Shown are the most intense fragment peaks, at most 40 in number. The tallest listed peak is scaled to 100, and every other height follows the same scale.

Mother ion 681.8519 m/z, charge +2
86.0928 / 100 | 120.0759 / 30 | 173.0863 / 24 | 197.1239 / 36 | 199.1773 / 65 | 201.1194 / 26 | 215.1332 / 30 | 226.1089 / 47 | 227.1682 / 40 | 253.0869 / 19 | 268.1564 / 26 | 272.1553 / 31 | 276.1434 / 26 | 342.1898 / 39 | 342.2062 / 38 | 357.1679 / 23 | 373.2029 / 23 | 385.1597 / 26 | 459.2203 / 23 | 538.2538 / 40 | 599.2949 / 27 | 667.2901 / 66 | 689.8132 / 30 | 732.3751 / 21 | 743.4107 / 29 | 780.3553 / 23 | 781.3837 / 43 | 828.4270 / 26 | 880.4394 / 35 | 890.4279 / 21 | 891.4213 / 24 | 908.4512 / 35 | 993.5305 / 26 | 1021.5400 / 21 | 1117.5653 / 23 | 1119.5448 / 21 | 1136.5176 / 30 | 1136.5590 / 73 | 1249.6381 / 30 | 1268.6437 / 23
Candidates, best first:
  ILDLQLEFDEK [0.99]
Mods: none
Error: -13.6 ppm
Explained intensity: 33%
Protein: Leucine--tRNA ligase, cytoplasmic (LARS1, Q9P2J5)
Residues the ladder does not order: Q5-L6, F8-K11
Fragment annotation:
199.1773: a2
342.2062: b3
538.2538: y4
667.2901: y5
890.4279: y7-H2O
891.4213: y7-NH3
908.4512: y7
1021.5400: y8
1119.5448: y9-NH3
1136.5590: y9
1249.6381: y10

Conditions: Source species: Homo sapiens. Proteins were cut into peptides with trypsin. Spectrometer: TripleTOF 5600.